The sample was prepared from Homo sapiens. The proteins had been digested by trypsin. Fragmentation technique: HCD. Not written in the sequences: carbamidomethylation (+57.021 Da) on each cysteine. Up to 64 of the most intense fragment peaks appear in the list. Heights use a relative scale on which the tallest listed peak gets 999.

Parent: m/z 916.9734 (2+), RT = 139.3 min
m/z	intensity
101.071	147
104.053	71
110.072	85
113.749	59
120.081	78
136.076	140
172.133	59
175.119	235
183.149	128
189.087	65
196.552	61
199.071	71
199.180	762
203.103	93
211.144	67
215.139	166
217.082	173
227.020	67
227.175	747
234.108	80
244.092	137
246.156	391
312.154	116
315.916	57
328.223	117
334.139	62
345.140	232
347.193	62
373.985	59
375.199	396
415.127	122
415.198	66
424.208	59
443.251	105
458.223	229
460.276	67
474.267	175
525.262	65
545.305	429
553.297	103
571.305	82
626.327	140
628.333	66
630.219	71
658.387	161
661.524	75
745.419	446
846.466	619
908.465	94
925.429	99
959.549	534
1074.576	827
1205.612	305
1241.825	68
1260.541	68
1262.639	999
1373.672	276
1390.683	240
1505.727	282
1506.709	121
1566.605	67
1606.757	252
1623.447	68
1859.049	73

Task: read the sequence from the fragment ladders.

In neutral form, the 2+ precursor at m/z 916.9734 has a mass of 1831.932 Da.

y-ion series, C-terminus onward, starting at 19.018 (water plus a proton):
y1 175.119: +156.101 = R
y2 246.156: +71.037 = A
y3 375.199: +129.043 = E
y4 474.267: +99.068 = V
y5 545.305: +71.038 = A
y6 658.387: +113.082 = L/I
y7 745.419: +87.032 = S
y8 846.466: +101.047 = T
y9 959.549: +113.083 = L/I
y10 1074.576: +115.027 = D
y11 1205.612: +131.036 = M
y12 1262.639: +57.027 = G
y13 1390.683: +128.044 = Q
y14 1505.727: +115.044 = D
y15 1606.757: +101.030 = T
MH+ - last y ion: 226.18 = maybe L/I + L/I

b ions, from the N-terminus, starting at a proton (1.007):
b2 227.175: +226.168 = maybe L/I + L/I
b3 328.223: +101.048 = T
b4 443.251: +115.028 = D
b5 571.305: +128.054 = Q
b6 628.333: +57.028 = G

Together the steps give {226.168}TDQGMDLTSLAVEAR, with each open stretch written as its mass. Mass does not tell L from I, so L stands for either.

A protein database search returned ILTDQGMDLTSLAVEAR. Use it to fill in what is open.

- IL: calculated 226.168, observed 226.168
The whole peptide comes to 1831.935 Da, against 1831.932 measured.

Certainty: confident
Fragment assignments:
y1	175.119
y2	246.156
y3	375.199
y4	474.267
y5	545.305
y6	658.387
y7	745.419
y8	846.466
y9	959.549
y10	1074.576
y11	1205.612
y12	1262.639
y13	1390.683
y14	1505.727
y15	1606.757
b2	227.175
b3	328.223
b4	443.251
b5	571.305
b6	628.333
y13-NH3	1373.672
b5-H2O	553.297
a2	199.180
precursor-NH3²⁺	908.465
internal TS	189.087
internal TD-H2O	199.071
internal LT	215.139
internal TD	217.082
internal DQ	244.092
internal TDQ	345.140
internal LTDQ	458.223
imm Q	101.071
imm M	104.053